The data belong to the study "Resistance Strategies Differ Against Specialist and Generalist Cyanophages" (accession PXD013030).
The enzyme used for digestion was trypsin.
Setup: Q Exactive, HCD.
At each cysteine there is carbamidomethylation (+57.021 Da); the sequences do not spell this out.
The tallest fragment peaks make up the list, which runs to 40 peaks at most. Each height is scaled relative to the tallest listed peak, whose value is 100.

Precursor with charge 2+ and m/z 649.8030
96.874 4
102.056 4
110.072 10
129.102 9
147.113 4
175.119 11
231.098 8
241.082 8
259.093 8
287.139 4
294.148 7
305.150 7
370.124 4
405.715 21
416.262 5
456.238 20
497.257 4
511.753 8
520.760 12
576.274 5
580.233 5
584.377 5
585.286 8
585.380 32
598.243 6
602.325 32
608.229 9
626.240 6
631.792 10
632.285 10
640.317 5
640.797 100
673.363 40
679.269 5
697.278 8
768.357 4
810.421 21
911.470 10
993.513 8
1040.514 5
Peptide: EEETHAGEQLR, 0.99
Monoisotopic mass: 1297.5899 Da
Explained intensity: 76%
Bonds covered: 8 of 10
Annotated peaks: 102.06: a1 | 110.07: H immonium | 175.12: y1 | 231.10: a2 | 241.08: b2-18 | 259.09: b2 | 370.12: b3-18 | 405.72: y7^2+ | 416.26: y3 | 456.24: y8^2+ | 511.75: y9-18^2+ | 520.76: y9^2+ | 576.27: y10-18^2+ | 585.29: y10^2+ | 598.24: a5 | 602.33: y5 | 608.23: b5-18 | 626.24: b5 | 640.80: precursor-18^2+ | 673.36: y6 | 679.27: b6-18 | 697.28: b6 | 810.42: y7 | 911.47: y8 | 1040.51: y9